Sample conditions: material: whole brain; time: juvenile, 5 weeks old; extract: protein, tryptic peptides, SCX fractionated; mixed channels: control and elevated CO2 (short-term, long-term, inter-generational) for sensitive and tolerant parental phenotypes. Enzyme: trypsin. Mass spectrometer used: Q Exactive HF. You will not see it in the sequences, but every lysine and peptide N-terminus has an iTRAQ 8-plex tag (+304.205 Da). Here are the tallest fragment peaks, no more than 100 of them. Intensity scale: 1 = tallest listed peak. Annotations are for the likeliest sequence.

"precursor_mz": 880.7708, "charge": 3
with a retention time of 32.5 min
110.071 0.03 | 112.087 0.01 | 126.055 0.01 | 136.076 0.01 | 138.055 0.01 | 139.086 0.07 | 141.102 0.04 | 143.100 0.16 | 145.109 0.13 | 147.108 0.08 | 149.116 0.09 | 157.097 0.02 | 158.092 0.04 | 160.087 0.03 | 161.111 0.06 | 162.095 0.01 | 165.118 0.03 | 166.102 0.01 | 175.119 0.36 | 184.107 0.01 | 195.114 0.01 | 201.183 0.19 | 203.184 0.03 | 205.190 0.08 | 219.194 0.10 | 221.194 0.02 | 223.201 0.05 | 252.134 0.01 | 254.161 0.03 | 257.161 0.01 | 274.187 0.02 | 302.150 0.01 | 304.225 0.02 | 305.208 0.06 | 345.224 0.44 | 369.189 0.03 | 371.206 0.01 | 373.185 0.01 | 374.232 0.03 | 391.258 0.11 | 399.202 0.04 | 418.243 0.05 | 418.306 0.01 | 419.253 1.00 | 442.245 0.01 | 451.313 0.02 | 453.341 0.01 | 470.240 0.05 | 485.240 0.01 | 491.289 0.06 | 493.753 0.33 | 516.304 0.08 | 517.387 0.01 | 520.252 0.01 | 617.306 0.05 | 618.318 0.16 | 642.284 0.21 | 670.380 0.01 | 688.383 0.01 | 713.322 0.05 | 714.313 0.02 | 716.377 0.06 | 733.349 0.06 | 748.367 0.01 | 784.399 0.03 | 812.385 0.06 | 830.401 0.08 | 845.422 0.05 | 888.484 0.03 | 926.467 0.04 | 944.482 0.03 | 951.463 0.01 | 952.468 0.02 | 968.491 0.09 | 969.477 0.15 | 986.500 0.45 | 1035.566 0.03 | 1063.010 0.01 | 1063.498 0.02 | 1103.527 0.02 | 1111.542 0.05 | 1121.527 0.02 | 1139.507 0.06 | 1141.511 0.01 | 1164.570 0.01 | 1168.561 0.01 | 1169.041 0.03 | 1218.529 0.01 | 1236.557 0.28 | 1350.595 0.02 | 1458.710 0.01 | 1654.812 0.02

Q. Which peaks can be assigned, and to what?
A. b1 = 419.253; y9 = 986.500; y3 = 345.224; y1 = 175.119; y9(2+) = 493.753; internal PRDASD = 642.284; y6 = 618.318; y9-NH3 = 969.477; a1 = 391.258; y9-H2O = 968.491; b2 = 516.304; y7 = 733.349; y20(2+) = 1111.542; internal PPGFA = 470.240; internal PPGFAF = 617.306; y1-NH3 = 158.092; internal PPGF = 399.202; internal DPR = 369.189; b6 = 888.484; internal PR = 254.161; b7 = 1035.566; b12 = 1654.812; y2 = 274.187; y2-NH3 = 257.161; y4-H2O = 442.245; internal PGF = 302.150; y9-NH3(2+) = 485.240; internal PPG = 252.134; y19(2+) = 1063.010; internal PGFAF = 520.252; immonium R-NH3 = 112.087; internal PP = 195.114; b4 = 670.380; internal PGFA = 373.185

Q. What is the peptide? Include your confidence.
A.
1. NPPGFAFVEFEDPRDASDAVR, 99%

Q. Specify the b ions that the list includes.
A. b1, b2, b4, b6, b7 and b12.

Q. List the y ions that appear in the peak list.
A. y1, y2, y3, y6, y7, y9, y19 and y20.